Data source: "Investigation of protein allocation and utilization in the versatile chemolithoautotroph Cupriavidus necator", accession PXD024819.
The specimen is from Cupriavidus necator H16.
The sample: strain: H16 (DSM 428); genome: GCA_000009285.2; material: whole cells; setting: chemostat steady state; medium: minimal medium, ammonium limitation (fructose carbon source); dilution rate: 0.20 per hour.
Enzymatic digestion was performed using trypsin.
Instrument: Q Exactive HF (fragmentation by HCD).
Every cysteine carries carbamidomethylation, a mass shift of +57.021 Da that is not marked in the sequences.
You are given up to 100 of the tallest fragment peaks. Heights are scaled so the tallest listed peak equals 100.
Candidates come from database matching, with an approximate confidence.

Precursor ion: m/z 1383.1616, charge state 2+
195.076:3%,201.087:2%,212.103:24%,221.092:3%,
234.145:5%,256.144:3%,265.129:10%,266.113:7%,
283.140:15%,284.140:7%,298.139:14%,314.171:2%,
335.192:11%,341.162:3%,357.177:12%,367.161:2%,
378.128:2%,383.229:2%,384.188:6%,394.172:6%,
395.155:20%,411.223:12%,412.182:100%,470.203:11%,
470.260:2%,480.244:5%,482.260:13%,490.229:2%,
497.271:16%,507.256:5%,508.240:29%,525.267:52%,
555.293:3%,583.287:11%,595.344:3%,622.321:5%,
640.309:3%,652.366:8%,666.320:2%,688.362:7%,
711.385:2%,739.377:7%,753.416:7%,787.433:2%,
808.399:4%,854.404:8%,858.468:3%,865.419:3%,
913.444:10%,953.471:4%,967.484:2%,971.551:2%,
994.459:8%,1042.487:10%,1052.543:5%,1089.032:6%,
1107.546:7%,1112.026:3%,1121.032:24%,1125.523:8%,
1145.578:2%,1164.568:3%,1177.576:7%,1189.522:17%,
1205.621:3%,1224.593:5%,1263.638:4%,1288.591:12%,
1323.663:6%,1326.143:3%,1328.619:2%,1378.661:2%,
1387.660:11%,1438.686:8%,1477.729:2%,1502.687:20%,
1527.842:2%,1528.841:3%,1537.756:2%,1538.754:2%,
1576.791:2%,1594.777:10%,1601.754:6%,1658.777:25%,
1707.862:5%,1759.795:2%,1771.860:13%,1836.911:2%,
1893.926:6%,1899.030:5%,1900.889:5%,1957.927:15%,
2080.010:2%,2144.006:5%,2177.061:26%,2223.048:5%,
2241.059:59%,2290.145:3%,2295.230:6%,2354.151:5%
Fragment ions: 234.145 y2 +SK, 335.192 y3 +T, 482.260 y4 +F, 595.344 y5 +L, 652.366 y6 +G, 753.416 y7 +T, 913.444 y8 +C, 1042.487 y9 +E, 1189.522 y10 +M(ox), 1288.591 y11 +V, 1387.660 y12 +V, 1502.687 y13 +D, 1601.754 y14 +V, 1658.777 y15 +G, 1771.860 y16 +L, 1900.889 y17 +E, 1957.927 y18 +G, 2144.006 y19 +W, 2241.059 y20 +P, 1121.032 y20++, 2354.151 y21 +L, 1177.576 y21++, 1326.143 y24++ +PAE, 212.103 b2 +NP, 283.140 b3 +A, 412.182 b4 +E, 525.267 b5 +L, 622.321 b6 +P, 808.399 b7 +W, 865.419 b8 +G, 994.459 b9 +E, 1107.546 b10 +L, 1164.568 b11 +G, 1263.638 b12 +V, 1378.661 b13 +D, 1477.729 b14 +V, 1576.791 b15 +V, 1125.523 y10-CH4SO, 1224.593 y11-CH4SO, 1323.663 y12-CH4SO, 1438.686 y13-CH4SO, 1537.756 y14-CH4SO, 1594.777 y15-CH4SO, 1707.862 y16-CH4SO, 1836.911 y17-CH4SO, 1893.926 y18-CH4SO, 2080.010 y19-CH4SO, 2177.061 y20-CH4SO, 2223.048 y20-H2O, 1089.032 y20-CH4SO++, 1112.026 y20-H2O++, 2290.145 y21-CH4SO, 1145.578 y21-CH4SO++, 195.076 b2-NH3, 265.129 b3-H2O, 266.113 b3-NH3, 394.172 b4-H2O, 395.155 b4-NH3, 507.256 b5-H2O, 508.240 b5-NH3, 384.188 a4, 497.271 a5, 201.087 int. AE, 256.144 int. PW-CO, 284.140 int. PW, 298.139 int. PAE, 314.171 int. AEL, 341.162 int. PWG, 411.223 int. PAEL, 470.203 int. PWGE, 583.287 int. PWGEL, 640.309 int. PWGELG, 1538.754 y14-CH4SO M+1
Rank 1: NPAELPWGELGVDVVM(ox)ECTGLFTSK
Confidence: secure
Calculated monoisotopic mass: 2764.3088 Da; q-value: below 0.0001; Neutral mass: 2764.309 Da; Order not shown by the fragments: S24-K25
Likely also present: VEQIPADIGAEITLDQVLAVGAGDQIK, 2+, precursor 1382.24. Ions: 357.177 b3, 470.260 b4, 688.362 y7, 787.433 y8, 858.468 y9, 971.551 y10, 1527.842 y15